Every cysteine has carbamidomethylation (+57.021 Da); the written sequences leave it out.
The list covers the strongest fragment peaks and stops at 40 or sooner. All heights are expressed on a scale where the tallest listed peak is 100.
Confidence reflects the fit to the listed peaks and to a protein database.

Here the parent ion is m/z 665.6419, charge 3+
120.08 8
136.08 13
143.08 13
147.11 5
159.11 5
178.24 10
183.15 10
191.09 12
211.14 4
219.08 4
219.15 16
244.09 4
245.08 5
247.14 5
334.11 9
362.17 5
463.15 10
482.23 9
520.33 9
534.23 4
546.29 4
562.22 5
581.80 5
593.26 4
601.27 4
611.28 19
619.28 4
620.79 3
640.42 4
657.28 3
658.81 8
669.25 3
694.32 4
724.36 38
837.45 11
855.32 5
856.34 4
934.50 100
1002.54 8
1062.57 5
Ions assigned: y4 (482.23) | y5 (611.28) | y6 (724.36) | y7 (837.45) | y8 (934.50) | y9 (1062.57) | b2 (219.08) | b3 (334.11) | b4 (463.15) | b5 (562.22) | y5-H2O (593.26) | a2 (191.09) | a5 (534.23) | internal PL-CO (183.15) | internal PL (211.14) | internal DQ (244.09) | internal DE (245.08) | immonium Y (136.08)
Assignment: SMDEVDQQQPLLESYGR (0.99)
PTMs: none
Share of listed intensity explained: 66%
Bonds covered: 10 of 16
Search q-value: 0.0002
Protein match: Myotubularin-related protein 9 (LOC113492826, A0A7E5VDH7)
Protein positions: 270-286
Observed mass: 1993.904 Da
Order not fixed by the main ion series: S1-M2, D6-Q8, S14-R17

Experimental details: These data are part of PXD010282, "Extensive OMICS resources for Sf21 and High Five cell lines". Species listed for the study: Spodoptera frugiperda and Trichoplusia ni. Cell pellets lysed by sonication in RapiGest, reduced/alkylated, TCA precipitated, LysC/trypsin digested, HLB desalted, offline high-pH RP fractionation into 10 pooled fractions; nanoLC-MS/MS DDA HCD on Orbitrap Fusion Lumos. Recorded for this sample: strain: High Five; material: cells; extract: tryptic peptides, high pH reversed-phase prefractionated; method: MaxQuant Andromeda peak list, HCD FTMS. Proteins were cut into peptides with trypsin. These are deconvoluted peaks, so an ion of higher charge, the precursor included, can appear at its 1+ m/z.